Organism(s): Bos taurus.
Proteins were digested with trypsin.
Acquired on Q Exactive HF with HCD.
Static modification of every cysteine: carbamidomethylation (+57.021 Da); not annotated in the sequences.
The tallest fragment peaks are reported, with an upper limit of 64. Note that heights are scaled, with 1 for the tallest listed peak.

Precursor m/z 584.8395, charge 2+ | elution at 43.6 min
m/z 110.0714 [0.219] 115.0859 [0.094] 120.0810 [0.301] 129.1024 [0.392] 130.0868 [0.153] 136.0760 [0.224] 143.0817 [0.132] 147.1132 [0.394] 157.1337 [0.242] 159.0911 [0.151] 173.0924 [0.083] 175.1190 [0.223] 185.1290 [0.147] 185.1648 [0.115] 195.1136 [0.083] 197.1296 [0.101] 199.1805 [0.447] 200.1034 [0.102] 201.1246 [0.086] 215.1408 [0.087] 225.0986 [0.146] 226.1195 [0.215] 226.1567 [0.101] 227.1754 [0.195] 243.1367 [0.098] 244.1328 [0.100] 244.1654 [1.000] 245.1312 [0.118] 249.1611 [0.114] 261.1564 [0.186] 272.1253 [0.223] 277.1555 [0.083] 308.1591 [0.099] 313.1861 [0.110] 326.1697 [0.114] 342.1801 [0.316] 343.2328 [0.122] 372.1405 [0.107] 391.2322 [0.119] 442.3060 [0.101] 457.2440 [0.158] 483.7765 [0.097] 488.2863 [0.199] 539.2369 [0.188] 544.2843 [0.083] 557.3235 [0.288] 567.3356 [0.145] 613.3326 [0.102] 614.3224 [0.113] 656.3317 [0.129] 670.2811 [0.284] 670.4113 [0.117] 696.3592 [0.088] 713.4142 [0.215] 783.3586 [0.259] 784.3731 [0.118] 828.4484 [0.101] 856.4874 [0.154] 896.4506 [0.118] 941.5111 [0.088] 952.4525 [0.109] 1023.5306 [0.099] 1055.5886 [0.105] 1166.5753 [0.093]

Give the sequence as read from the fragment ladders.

The precursor is at m/z 584.8395, its charge is 2+, and its neutral mass is 1167.664 Da.

The y series is read from the C-terminus and starts from water plus a proton (19.018):
y1 147.1132: +128.0954 = K
y2 244.1654: +97.0522 = P
y3 343.2328: +99.0674 = V
y4 442.3060: +99.0732 = V
y5 557.3235: +115.0175 = possibly D
y6 670.4113: +113.0878 = L/I
y7 856.4874: +186.0761 = W
y9 1055.5886: +199.1012 = perhaps A + Q (order unknown)
From: last y ion; to: whole peptide (MH+); difference: 113.08 = L/I

Reading the b ions from the N-terminus, with a proton (1.007) as the start:
b2 185.1290: +184.1217 = perhaps A + L/I (order unknown)
b3 313.1861: +128.0571 = Q

Between the cleavages of b 185.1290 and y 1055.5886, by the precursor mass: 71.04 = A

These singly charged ions give only part of the sequence: LAQWL<115.0175>VVPK. Leu and Ile weigh the same, so both are written L.

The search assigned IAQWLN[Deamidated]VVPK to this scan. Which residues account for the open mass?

- N[Deamidated]: calculated 115.027, observed 115.0175
The whole peptide comes to 1167.665 Da, against 1167.664 measured.

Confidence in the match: very high
Peaks accounted for:
m/z 244.1654: y2
m/z 147.1132: y1
m/z 129.1024: y1-H2O
m/z 557.3235: y5
m/z 157.1337: a2
m/z 856.4874: y7
m/z 130.0868: y1-NH3
m/z 159.0911: imm W
m/z 185.1290: b2
m/z 343.2328: y3
m/z 670.4113: y6
m/z 313.1861: b3
m/z 1055.5886: y9
m/z 442.3060: y4
m/z 226.1567: y2-H2O